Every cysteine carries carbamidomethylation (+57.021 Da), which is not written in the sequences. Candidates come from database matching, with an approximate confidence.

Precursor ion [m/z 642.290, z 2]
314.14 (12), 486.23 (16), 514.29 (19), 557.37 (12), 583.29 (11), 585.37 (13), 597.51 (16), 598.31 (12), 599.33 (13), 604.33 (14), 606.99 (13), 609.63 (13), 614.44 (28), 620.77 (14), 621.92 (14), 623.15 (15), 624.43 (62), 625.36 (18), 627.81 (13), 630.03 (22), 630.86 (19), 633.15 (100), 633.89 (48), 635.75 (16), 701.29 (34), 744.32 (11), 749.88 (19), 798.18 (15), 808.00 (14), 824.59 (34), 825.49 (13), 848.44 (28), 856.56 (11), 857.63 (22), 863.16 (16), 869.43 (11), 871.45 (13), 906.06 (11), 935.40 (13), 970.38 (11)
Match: GGFSSFSQATHSA
Confidence in the match: 99%
Modified residues: none
Formula: C55H78N16O20
Matched intensity: 33%
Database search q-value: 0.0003
Measured neutral mass: 1282.565 Da
Annotated peaks: y3 = 314.14; y5 = 486.23; b6 = 583.29; y11 2+ = 585.37; parent-H2O 2+ = 633.15; y7 = 701.29; b8 = 798.18; y8 = 848.44; b9 = 869.43; y9 = 935.40; b10 = 970.38

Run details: MS2 spectra: CID, acquired on Orbitrap Fusion ETD. Low-resolution MS/MS; allow 0.5 m/z on fragment masses. Origin: chemical peptide synthesis.